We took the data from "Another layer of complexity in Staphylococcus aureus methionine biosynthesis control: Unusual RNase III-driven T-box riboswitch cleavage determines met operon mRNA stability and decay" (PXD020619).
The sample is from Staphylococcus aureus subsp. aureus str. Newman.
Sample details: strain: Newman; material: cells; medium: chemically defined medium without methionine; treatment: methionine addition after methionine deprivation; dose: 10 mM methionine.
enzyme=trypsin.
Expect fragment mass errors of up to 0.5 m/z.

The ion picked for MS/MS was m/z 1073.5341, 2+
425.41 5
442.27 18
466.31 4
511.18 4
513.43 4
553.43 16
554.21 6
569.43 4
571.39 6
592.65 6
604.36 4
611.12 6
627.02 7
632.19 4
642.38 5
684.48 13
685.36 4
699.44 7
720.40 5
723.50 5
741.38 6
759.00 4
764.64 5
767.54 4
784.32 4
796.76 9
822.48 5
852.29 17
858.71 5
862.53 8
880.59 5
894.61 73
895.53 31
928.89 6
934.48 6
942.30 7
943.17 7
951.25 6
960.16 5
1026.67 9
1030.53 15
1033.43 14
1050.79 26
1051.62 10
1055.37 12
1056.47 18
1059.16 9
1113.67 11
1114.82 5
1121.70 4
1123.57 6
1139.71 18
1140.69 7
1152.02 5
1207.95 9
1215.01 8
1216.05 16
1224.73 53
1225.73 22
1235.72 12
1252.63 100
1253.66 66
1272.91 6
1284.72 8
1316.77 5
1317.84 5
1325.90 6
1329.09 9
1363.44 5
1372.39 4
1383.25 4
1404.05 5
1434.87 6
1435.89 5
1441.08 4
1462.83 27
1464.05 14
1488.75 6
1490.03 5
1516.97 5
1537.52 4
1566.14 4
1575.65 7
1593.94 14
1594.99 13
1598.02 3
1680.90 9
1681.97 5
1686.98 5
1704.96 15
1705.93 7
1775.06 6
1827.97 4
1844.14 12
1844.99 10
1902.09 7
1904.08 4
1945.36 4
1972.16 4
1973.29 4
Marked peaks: b(4)-NH3 425.41 | b(4) 442.27 | y(4) 466.31 | y(5) or b(5)-H2O 553.43 | b(5) 571.39 | b(6) 642.38 | y(6) 684.48 | y(6) iso1 685.36 | b(7) 699.44 | b(8) 862.53 | y(8) 894.61 | y(8) iso1 895.53 | b(10) 1139.71 | b(10) iso1 1140.69 | a(11) 1224.73 | b(11)-NH3 1235.72 | b(11) 1252.63 | b(11) iso1 1253.66 | y(11) 1284.72 | a(13) 1434.87 | b(13) 1462.83 | b(14) 1593.94 | b(14) iso1 1594.99 | b(15) 1680.90 | b(15) iso1 1681.97 | y(15)-H2O 1686.98 | y(15) 1704.96 | y(15) iso1 1705.93 | b(16) 1844.14 | b(16) iso1 1844.99
Shortlist:
1. RGLDEAGYYNIPIMSYGVK (secure)
Intensity explained: 54%
Backbone bonds with an ion: 11 of 18
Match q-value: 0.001
Measured neutral mass: 2145.054 Da